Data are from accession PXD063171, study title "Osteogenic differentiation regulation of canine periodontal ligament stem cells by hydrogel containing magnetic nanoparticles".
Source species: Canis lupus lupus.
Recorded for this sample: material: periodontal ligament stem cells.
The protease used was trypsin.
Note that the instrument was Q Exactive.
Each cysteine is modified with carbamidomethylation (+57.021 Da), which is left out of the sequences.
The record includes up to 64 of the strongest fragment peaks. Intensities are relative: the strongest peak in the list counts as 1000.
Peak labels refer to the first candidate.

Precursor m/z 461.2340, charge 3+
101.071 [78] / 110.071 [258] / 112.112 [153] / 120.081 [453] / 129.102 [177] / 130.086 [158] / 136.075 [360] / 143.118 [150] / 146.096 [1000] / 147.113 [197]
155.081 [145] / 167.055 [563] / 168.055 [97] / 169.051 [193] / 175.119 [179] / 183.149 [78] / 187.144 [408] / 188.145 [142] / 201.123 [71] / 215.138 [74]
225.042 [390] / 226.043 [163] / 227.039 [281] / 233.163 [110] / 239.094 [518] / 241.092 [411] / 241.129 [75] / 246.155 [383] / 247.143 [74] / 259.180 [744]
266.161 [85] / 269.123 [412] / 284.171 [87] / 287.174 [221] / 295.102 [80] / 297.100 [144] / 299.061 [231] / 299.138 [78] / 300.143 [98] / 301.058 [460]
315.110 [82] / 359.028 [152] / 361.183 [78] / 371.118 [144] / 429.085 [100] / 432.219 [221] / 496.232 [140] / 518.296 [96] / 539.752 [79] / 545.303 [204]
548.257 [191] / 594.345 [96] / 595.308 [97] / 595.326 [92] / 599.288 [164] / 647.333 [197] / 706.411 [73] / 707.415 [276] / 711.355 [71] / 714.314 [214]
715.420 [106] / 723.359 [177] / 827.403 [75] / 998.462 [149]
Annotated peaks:
147.113 y1 +K
284.171 y2 +H
599.288 y5 +NNS
300.143 y5++
714.314 y6 +D
827.403 y7 +L
998.462 y9 +GN
548.257 y10++ +P
287.174 b2 +[Delta:H(2)C(2)]-IF
129.102 y1-H2O
130.086 y1-NH3
266.161 y2-H2O
539.752 y10-NH3++
112.112 a1
259.180 a2
269.123 internal PGN
110.071 Imm-H
120.081 Imm-F
Possible sequences:
1. [Delta:H(2)C(2)]-IFPGNLDNNSHK (80%)
2. something unlisted (20%)
Precursor neutral mass: 1380.680 Da